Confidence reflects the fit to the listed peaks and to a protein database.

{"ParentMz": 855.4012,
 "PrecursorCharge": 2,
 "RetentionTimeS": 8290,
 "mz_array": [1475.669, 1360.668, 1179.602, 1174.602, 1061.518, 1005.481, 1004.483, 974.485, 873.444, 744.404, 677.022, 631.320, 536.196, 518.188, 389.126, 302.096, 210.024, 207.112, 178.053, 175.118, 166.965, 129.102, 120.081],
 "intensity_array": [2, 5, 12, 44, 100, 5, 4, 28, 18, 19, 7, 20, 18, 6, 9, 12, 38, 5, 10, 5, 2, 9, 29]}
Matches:
1. FSDGEISTEINENVR - confident
Mods: none | Bond coverage: 9 of 14 | Source protein: Ribose-phosphate pyrophosphokinase (prs, Q88PX6) | Observed mass: 1708.788 Da
Peak annotations: 120.081 (imm. F) | 175.118 (y1) | 207.112 (a2) | 302.096 (internal-DGE) | 389.126 (internal-SDGE) | 518.188 (b5-H2O) | 536.196 (b5) | 631.320 (y5) | 744.404 (y6) | 873.444 (y7) | 974.485 (y8) | 1061.518 (y9) | 1174.602 (y10) | 1360.668 (y12) | 1475.669 (y13)

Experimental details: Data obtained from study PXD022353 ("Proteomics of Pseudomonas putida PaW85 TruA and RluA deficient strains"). The sample analysed here came from Pseudomonas putida KT2440. Conditions of this sample: strain: PaW85 (KT2440 isogenic); material: whole cells; genotype: rluA deletion; medium: M9 glucose + casamino acids; time: mid-log phase. Protease used: trypsin. Mass spectrometer: LTQ Orbitrap XL.